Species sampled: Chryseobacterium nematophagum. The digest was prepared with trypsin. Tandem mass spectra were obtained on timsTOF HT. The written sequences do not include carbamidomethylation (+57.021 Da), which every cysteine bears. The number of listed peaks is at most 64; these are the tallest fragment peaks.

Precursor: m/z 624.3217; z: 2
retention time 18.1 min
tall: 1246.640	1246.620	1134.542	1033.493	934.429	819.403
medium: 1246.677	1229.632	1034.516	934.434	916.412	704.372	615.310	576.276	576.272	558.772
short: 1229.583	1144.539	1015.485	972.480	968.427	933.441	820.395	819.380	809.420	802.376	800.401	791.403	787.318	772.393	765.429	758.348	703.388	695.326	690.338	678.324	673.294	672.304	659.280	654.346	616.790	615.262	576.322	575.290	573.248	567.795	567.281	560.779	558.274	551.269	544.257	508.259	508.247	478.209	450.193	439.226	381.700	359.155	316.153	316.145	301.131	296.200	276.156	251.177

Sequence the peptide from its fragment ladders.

The precursor is at m/z 624.3217, its charge is 2+, and its neutral mass is 1246.629 Da.

The y series is read from the C-terminus and starts from water plus a proton (19.018):
y2 276.156: +257.138 = possibly E + K, or R + T (order not shown)
y3 439.226: +163.070 = Y
y4 576.276: +137.050 = H
y5 704.372: +128.096 = K
y6 819.403: +115.031 = D
y7 934.429: +115.026 = D
y8 1033.493: +99.064 = V
y9 1134.542: +101.049 = T
Last y -> MH+ (whole peptide): 113.09 = L/I

b ions read from the N-terminal end; the starting point is a proton (1.007):
b 544.257: +543.250 = unidentified residues
b 809.420: +265.163 = possibly H + K (order not shown)
b 972.480: +163.060 = Y
Whole peptide (MH+, less water) minus the last b ion: 257.15 = possibly E + K, or R + T (order not shown)

That gives LTVDDKHY(257.138 Da); these steps do not settle the rest. L is written for L/I.

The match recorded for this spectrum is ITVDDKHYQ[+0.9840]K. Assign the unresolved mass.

- Q[+0.9840]K: calculated 257.138, observed 257.138
Its calculated mass is 1246.619 Da, and the precursor gives 1246.629.

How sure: very high
Marked peaks: y2 276.156; b3-H2O 296.200; internal HY 301.131; internal TVD 316.153; internal DDK 359.155; y3 439.226; y8-H2O++ 508.247; b5 544.257; b9++ 551.269; y9-H2O++ 558.772; y4 576.276; precursor-H2O++ 615.310; b6-H2O 654.346; y5 704.372; b7-H2O 791.403; y6-NH3 802.376; b7 809.420; y6 819.403; y7-H2O 916.412; y7 934.429; b8 972.480; y8-H2O 1015.485; y8 1033.493; y9 1134.542